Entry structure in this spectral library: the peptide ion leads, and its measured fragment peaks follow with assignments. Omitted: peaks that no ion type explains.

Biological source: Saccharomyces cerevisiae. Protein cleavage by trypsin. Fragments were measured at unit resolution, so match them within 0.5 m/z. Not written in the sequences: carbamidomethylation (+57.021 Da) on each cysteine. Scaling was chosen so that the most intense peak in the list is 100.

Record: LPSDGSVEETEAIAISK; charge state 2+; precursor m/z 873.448
(1090.39,100.0%) "y_10"
(817.05,97.8%) "y_16 2+"
(961.47,54.7%) "y_9"
(1091.45,51.9%) "y_10 13C"
(418.22,47.2%) "y_4"
(832.35,44.9%) "y_8"
(1189.41,44.4%) "y_11"
(1333.44,36.2%) "y_13"
(1144.25,31.5%) "b_11"
(1399.51,24.9%) "b_14"
(1190.58,22.9%) "y_11 13C"
(1400.52,18.5%) "b_14 13C"
(1535.52,17.7%) "y_15"
(1276.53,15.4%) "y_12"
(638.26,15.3%) "b_7-H2O"
(962.42,14.8%) "y_9 13C"
(731.26,14.3%) "y_7"
(413.20,13.3%) "b_4"
(1448.62,13.1%) "y_14"
(1328.31,12.9%) "b_13"
(602.43,12.7%) "y_6"
(1449.64,12.5%) "y_14 13C"
(539.14,11.4%) "b_6-H2O"
(656.17,11.1%) "b_7"
(785.26,10.1%) "b_8"
(557.20,10.1%) "b_6"
(767.28,9.2%) "b_8-H2O"
(914.43,8.9%) "b_9"
(531.27,8.7%) "y_5"
P(correct): 0.99